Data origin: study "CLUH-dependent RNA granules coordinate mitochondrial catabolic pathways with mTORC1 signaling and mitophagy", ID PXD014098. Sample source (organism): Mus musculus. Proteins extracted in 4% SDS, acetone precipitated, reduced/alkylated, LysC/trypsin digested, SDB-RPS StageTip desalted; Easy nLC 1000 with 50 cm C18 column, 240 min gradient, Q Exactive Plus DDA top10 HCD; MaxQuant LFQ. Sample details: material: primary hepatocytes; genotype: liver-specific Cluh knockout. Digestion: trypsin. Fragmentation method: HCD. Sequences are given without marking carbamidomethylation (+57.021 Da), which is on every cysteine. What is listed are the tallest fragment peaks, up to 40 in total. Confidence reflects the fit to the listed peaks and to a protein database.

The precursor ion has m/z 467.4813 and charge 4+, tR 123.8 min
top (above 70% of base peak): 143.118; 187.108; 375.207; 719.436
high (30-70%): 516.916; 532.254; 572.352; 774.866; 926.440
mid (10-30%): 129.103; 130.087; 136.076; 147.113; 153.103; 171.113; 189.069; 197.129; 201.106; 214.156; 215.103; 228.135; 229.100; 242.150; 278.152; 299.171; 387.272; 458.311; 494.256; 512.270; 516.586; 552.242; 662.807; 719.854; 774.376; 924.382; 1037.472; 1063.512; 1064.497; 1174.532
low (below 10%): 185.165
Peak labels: 147.113 y_1 | 278.152 y_2 | 375.207 y_3 | 512.270 y_4 | 926.440 y_8 | 1063.512 y_9 | 532.254 y_9++ | 662.807 y_11++ | 189.069 b_2 | 129.103 y_1-H2O | 130.087 y_1-NH3 | 494.256 y_4-H2O | 774.376 y_13-H2O++ | 774.866 y_13-NH3++ | 299.171 internal GLQ
Proposed peptides:
1. MGLQINFHGDELHPMK | 99%
Chemical formula: C82H127N23O23S2
Calculated monoisotopic mass: 1865.8917 Da
Intensity explained: 39%
Bonds covered: 8 of 15
Organism: Mus musculus
Order not fixed by the main ion series: M1-G2, L3-I5, N6-F7, G9-L12